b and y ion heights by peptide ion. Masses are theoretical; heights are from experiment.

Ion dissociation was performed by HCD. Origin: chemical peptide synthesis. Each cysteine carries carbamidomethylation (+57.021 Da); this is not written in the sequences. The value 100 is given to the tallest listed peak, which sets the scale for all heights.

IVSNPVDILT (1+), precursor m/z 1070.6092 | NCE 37
213.160/100.0 = b2
414.235/32.3 = b4
300.192/28.4 = b3
511.287/22.1 = b5
725.383/12.0 = b7
233.150/8.1 = y2
610.356/3.3 = b6
657.382/3.2 = y6
838.467/1.2 = b8

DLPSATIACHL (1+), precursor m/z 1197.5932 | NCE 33
269.161/100.0 = y2
500.229/84.0 = y4
429.191/79.1 = y3
969.482/48.4 = y9
585.288/26.5 = b6
613.313/25.9 = y5
714.360/23.5 = y6
1066.499/16.1 = b10
769.409/15.5 = b8
1082.566/14.4 = y10
785.397/11.3 = y7
698.372/9.5 = b7
484.240/7.9 = b5
929.440/7.2 = b9
872.429/6.7 = y8
326.171/5.5 = b3
413.203/4.7 = b4
229.118/3.4 = b2

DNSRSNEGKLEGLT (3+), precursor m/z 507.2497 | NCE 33
120.066/100.0 = y1
644.300/16.8 = b12^2
860.349/15.2 = b8
803.328/10.3 = b7
645.836/9.8 = y12^2
551.268/8.3 = b10^2
230.077/8.2 = b2
674.285/7.8 = b6
988.444/5.1 = b9
473.210/4.7 = b4
615.789/4.0 = b11^2
494.726/3.5 = b9^2
233.150/3.4 = y2
717.414/3.3 = y7
700.842/3.3 = b13^2
560.242/2.5 = b5
602.320/1.5 = y11^2
1101.528/1.3 = b10
402.168/1.0 = b7^2
317.109/1.0 = b3
419.214/0.8 = y4
702.857/0.8 = y13^2
660.393/0.6 = y6
846.457/0.6 = y8
430.678/0.5 = b8^2
1230.571/0.4 = b11
280.625/0.3 = b5^2
337.646/0.3 = b6^2

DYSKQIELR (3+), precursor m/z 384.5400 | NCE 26
658.388/100.0 = y5
437.261/78.8 = y7^2
288.203/62.2 = y2
417.246/58.5 = y3
530.330/53.4 = y4
175.119/30.5 = y1
393.745/16.0 = y6^2
279.098/10.5 = b2
518.793/4.1 = y8^2

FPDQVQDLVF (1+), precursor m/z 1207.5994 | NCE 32
830.368/100.0 = b7
488.214/99.2 = b4
587.282/67.2 = b5
715.341/34.0 = b6
360.155/31.3 = b3
943.452/28.5 = b8
245.128/14.1 = b2
1042.520/8.0 = b9
265.155/3.6 = y2

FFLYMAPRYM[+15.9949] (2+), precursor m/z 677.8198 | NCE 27
295.144/100.0 = b2
947.411/94.0 = y7
784.348/78.8 = y6
653.308/59.7 = y5
582.270/55.6 = y4
1060.495/52.5 = y8
408.228/35.6 = b3
571.292/4.9 = b4
485.218/3.1 = y3
166.053/3.1 = y1

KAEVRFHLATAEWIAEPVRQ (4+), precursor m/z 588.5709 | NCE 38
147.076/100.0 = y1
699.378/66.7 = y6
499.299/66.4 = y4
677.367/45.1 = b12^2
770.407/23.3 = b13^2
628.341/22.1 = y5
612.846/21.3 = b11^2
526.804/17.5 = b9^2
491.285/12.8 = b8^2
250.153/12.2 = y4^2
577.327/11.2 = b10^2
303.178/8.7 = y2
812.462/6.7 = y7
200.139/6.4 = b2
868.479/5.6 = b7
402.246/4.8 = y3

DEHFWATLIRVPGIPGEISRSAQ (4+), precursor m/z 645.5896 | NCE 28
472.743/100.0 = y9^2
818.436/63.0 = b14^2
761.894/42.1 = b13^2
548.279/25.6 = y5
847.427/19.6 = y8
661.363/17.5 = y6
147.076/16.0 = y1
684.857/12.6 = b11^2
382.136/7.8 = b3
529.204/7.5 = b4
790.405/7.5 = y7
944.480/7.4 = y9
811.761/6.2 = b22^3
959.994/5.9 = b17^2
635.322/4.5 = b10^2
786.321/4.1 = b6
895.473/3.7 = b16^2
331.185/3.5 = y6^2
715.283/3.0 = b5
461.247/2.6 = y4
245.077/2.2 = b2
788.082/1.9 = b21^3
1113.536/1.8 = b9
1000.452/1.3 = b8
887.368/1.2 = b7
1368.706/1.2 = b11
759.071/0.9 = b20^3
597.318/0.9 = b16^3
218.114/0.8 = y2

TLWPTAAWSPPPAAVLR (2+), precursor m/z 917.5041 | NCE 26
820.504/100.0 = y8
907.536/64.9 = y9
717.399/61.6 = y14^2
810.438/42.0 = y15^2
1093.615/37.7 = y10
1164.652/23.8 = y11
1433.790/17.6 = y14
741.393/15.9 = b7
401.218/12.3 = b3
670.356/10.8 = b6
1014.504/10.2 = b9
927.472/8.2 = b8
215.139/6.6 = b2
1235.690/5.5 = y12
1336.737/3.2 = y13
498.271/2.9 = b4
288.203/2.5 = y2
175.119/2.2 = y1
387.271/2.1 = y3
626.398/1.5 = y6
410.756/1.3 = y8^2
599.319/1.3 = b5
458.309/1.3 = y4
1111.557/0.7 = b10
1619.869/0.4 = y15